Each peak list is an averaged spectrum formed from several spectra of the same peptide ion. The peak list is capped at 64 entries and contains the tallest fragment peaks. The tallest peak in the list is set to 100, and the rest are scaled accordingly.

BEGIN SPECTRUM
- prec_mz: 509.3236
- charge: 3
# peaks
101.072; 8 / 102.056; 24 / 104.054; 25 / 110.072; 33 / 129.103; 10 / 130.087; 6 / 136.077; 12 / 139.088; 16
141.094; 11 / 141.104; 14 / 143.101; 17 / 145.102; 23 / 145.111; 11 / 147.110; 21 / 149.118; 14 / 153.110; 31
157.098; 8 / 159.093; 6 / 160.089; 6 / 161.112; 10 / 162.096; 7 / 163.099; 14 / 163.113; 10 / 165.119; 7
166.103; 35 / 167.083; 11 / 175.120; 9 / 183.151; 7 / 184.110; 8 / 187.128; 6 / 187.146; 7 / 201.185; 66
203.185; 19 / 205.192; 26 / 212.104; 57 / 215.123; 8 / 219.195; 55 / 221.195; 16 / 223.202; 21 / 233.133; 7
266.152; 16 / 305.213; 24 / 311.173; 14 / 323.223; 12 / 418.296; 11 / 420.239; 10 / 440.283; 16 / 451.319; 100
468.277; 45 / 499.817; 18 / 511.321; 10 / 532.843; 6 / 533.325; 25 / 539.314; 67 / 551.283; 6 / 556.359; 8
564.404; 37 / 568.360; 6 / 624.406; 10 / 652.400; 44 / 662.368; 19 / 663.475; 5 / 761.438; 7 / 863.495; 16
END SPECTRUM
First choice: [iTRAQ8plex]-YALPNVIK[iTRAQ8plex]
Probability: 99%
Modified residues: an iTRAQ 8-plex tag on the N-terminus and an iTRAQ 8-plex tag on K8; Elemental formula: C58[13C]14H120N16[15N]2O17; Calculated monoisotopic mass: 1524.9489 Da; Cleavages seen: 6 of 7
Peak annotations:
136.077	imm(Y)
305.213	intact tag
311.173	int(PNV)
440.283	a1
451.319	y1
468.277	b1
511.321	a2
539.314	b2
564.404	y2
624.406	a3
652.400	b3
663.475	y3
863.495	b5

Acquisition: The sample originates from Escherichia coli. How were the ions fragmented? By HCD.